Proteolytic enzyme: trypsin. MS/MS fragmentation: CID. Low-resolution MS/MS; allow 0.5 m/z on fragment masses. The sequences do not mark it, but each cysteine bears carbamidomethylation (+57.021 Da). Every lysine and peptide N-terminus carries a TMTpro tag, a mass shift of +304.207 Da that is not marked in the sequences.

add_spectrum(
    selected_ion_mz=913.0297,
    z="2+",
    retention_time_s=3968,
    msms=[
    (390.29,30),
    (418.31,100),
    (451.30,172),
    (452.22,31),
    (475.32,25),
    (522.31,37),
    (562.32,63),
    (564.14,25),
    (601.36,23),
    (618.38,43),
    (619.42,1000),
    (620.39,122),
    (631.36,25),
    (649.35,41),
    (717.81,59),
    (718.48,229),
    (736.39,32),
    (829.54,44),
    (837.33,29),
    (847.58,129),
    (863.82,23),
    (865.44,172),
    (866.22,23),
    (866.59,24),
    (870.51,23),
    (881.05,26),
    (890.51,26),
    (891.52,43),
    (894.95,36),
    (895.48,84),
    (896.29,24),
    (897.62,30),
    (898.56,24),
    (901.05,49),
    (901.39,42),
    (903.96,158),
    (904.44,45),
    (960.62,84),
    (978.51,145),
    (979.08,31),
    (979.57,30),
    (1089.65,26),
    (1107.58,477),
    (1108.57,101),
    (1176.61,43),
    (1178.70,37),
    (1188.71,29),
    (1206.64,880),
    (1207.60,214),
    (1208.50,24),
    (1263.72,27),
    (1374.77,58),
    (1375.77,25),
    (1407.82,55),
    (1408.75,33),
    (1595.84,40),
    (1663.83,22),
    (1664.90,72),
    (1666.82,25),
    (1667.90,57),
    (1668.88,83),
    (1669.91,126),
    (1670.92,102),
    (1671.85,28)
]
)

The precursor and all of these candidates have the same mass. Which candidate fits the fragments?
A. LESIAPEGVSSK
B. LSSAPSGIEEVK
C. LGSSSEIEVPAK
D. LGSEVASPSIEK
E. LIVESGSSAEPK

Final answer: C, LGSSSEIEVPAK.

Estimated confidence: high, 99%
Annotation: [(451.30, "y(1)"), (522.31, "y(2)"), (619.42, "y(3)"), (718.48, "y(4)"), (847.58, "y(5)"), (960.62, "y(6)"), (1176.61, "y(8)"), (1263.72, "y(9)"), (1407.82, "y(11)"), (418.31, "b(1)"), (475.32, "b(2)"), (562.32, "b(3)"), (649.35, "b(4)"), (736.39, "b(5)"), (865.44, "b(6)"), (978.51, "b(7)"), (1107.58, "b(8)"), (1206.64, "b(9)"), (1374.77, "b(11)"), (601.36, "y(3)-H2O"), (829.54, "y(5)-H2O"), (631.36, "b(4)-H2O"), (1188.71, "b(9)-H2O"), (390.29, "a(1)"), (1178.70, "a(9)"), (903.96, "prec-H2O²⁺"), (452.22, "y(1)+i"), (620.39, "y(3)+i"), (1108.57, "b(8)+i"), (1207.60, "b(9)+i"), (1375.77, "b(11)+i"), (1408.75, "y(11)+i")]